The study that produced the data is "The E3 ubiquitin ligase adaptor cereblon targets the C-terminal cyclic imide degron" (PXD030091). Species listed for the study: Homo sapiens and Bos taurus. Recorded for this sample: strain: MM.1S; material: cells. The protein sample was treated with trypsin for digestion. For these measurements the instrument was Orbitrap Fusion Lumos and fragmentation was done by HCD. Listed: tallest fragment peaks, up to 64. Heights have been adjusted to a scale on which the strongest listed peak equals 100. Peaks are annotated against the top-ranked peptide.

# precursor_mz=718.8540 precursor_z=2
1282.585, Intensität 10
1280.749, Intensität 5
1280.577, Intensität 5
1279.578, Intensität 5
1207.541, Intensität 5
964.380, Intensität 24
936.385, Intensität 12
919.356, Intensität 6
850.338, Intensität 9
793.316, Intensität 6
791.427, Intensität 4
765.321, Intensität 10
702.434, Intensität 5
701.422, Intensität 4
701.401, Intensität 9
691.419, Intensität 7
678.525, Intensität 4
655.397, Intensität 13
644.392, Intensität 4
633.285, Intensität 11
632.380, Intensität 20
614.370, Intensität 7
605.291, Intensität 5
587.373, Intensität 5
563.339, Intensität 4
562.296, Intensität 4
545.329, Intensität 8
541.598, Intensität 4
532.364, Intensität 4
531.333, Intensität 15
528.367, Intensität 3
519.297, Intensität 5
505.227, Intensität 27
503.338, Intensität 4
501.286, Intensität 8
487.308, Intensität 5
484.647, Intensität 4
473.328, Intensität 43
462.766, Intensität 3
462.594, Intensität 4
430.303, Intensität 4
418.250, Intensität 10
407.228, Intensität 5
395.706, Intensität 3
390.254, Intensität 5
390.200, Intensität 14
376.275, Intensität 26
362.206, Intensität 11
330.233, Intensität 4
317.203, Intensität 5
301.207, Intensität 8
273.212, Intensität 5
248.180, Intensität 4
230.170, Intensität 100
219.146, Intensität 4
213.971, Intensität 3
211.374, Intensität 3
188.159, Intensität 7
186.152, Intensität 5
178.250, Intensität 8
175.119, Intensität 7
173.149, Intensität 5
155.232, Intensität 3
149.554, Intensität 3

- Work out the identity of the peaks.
  - cleaved tag, 230.170
- y2, 473.328
- b2, 505.227
- y1, 376.275
- b6, 964.380
- b1, 390.200
- a6, 936.385
- a1, 362.206
- b3, 633.285
- a4, 765.321
- b5, 850.338
- b4, 793.316
- a3, 605.291
- y3, 587.373
- y4, 644.392

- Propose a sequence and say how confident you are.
  [TMT6plex]-C[Carbamidomethyl]DQC[Carbamidomethyl]GNPK[TMT6plex], 99%

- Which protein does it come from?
  tRNA-dihydrouridine(16/17) synthase [NAD(P)(+)]-like (DUS1L, Q6P1R4, Homo sapiens), residues 395 to 402 (other genes whose proteins hold it: 1).

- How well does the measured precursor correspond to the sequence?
  Referenced to the computed m/z of 718.8550, the error is -1.3 ppm.

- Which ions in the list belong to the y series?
  y1, y2, y3 and y4.

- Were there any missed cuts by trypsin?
  Zero missed sites.